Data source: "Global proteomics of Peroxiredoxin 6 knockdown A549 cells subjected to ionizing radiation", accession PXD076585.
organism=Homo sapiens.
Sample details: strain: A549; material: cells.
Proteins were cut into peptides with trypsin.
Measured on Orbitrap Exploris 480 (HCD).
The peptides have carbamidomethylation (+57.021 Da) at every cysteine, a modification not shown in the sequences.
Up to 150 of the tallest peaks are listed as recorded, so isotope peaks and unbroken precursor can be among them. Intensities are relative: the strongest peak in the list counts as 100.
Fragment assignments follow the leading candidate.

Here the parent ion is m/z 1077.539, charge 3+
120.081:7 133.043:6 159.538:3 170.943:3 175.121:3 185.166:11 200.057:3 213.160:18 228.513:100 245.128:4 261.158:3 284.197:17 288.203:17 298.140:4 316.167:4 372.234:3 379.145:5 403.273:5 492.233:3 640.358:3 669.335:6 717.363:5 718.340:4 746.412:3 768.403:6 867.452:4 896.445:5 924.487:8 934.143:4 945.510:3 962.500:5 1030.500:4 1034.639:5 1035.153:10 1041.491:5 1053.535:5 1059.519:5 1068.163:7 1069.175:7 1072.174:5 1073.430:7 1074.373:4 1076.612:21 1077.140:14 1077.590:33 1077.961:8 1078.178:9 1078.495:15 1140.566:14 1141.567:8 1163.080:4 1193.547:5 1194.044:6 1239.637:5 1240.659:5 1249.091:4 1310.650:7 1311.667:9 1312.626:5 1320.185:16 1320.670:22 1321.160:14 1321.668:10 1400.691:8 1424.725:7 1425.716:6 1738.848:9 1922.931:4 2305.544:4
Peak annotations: 1320.670: y25++ | 213.160: b2+ | 288.203: y2+ | 284.197: b3+ | 1140.566: y10+ | 185.166: a2+ | 1738.848: y16+ | 1311.667: y25-H2O++ | 1400.691: y26++ | 1141.567: y10+ iso1 | 924.487: y8+ | 120.081: immonium F | 1424.725: y13+ | 1310.650: y12+ | 669.335: y5+ | 768.403: y6+ | 1425.716: y13+ iso1 | 133.043: immonium C(cam) | 1239.637: y11+ | 1053.535: y9+ | 379.145: int. AFC | 316.167: int. PFA | 1922.931: y18+ | 1163.080: y22++ | 867.452: y7+ | 245.128: int. PF | 175.121: y1+
ID: LVAFCPFASSQ(deam)VALENANAVSEGVVHEDLR
Assignment confidence: low
Could also be: LVAFCPFASSQVALENANAVSEGVVHEDLR with an M+1 precursor (very low); LVAFCPFASSQVALEN(deam)ANAVSEGVVHEDLR (very low)
From protein: Nucleolar protein 56 (NOP56, O00567); Location: 48-77; Organism: Homo sapiens